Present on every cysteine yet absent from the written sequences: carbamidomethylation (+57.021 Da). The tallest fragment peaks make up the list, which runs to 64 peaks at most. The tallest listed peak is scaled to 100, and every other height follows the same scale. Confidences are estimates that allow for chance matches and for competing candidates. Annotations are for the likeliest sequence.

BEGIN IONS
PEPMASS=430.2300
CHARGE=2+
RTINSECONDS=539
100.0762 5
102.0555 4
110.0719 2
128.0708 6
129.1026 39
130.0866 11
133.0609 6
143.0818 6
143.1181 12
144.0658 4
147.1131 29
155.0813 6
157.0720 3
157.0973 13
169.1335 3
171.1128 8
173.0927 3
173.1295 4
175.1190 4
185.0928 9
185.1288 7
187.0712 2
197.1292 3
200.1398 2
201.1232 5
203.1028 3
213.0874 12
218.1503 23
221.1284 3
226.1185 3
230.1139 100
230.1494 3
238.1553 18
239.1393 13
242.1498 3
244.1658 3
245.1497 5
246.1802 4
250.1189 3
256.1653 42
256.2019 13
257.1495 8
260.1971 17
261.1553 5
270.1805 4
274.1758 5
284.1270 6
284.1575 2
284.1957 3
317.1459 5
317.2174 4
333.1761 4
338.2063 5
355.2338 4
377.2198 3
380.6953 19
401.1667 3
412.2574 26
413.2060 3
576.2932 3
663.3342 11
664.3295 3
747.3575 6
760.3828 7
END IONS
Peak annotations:
y1 +K: 147.1131
y2 +N: 261.1553
y5 +SEV: 576.2932
y6 +S: 663.3342
y7 +P: 760.3828
y7²⁺: 380.6953
b2 +VP: 197.1292
b3 +S: 284.1575
y1-H2O: 129.1026
y1-NH3: 130.0866
a2: 169.1335
a3: 256.1653
internal PSSE: 401.1667
immonium E: 102.0555
Best hit: VPSSEVNK
Chance of being right: 0.95
Molecular formula: C36H62N10O14 | Monoisotopic mass: 858.4447 Da | Mass error: +0.9 ppm | Share of listed intensity explained: 30% | Precursor neutral mass: 858.445 Da | Order taken from the database: S4-V6

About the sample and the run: The protease used was trypsin. Spectra were recorded on Q Exactive HF using HCD fragmentation.